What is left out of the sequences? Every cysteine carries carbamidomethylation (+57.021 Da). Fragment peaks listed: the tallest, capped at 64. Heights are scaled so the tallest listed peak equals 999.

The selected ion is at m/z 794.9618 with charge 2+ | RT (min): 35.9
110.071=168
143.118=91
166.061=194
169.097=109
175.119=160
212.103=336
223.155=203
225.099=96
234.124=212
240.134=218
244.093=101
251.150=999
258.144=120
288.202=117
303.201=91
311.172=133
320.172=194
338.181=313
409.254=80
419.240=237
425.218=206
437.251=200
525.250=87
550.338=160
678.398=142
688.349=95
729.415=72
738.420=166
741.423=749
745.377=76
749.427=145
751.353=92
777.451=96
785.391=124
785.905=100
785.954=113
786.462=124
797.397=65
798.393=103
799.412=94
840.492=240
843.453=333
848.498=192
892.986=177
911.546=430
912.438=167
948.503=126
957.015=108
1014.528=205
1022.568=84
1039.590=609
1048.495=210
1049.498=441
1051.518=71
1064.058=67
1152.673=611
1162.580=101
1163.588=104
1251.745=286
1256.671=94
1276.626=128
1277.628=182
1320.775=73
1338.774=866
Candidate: LHSVLQAVPLNELR
Match probability: 0.99
Other possibilities: none found
Modified residues: none | Formula: C71H121N21O20 | Calculated mass: 1587.9097 Da | Precursor mass error: -0.4 ppm | Intensity explained: 57% | Bond coverage: 10 of 13 | Taxon: Homo sapiens | Measured neutral mass: 1587.909 Da | Order taken from the database: P9-E12
Ion assignments:
110.071: imm(H)
175.119: y1
223.155: a2
225.099: int. HS
244.093: int. NE
251.150: b2
288.202: y2
320.172: b3-H2O
338.181: b3
409.254: a4
419.240: b4-H2O
437.251: b4
550.338: b5
678.398: b6
729.415: y13-H2O²⁺
738.420: y13²⁺
741.423: y6
749.427: b7
785.954: parent-H2O²⁺
786.462: parent-H2O²⁺+i
840.492: y7
848.498: b8
1022.568: y9-NH3
1039.590: y9
1152.673: y10
1251.745: y11
1320.775: y12-H2O
1338.774: y12

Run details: Sample species: Homo sapiens. The sample: run type: fraction series; strain: Hep3B; material: cells; health: hepatocellular carcinoma; method: Q Exactive, data-dependent LC-MS/MS; fraction: fraction 15. Precursor fragmentation: HCD.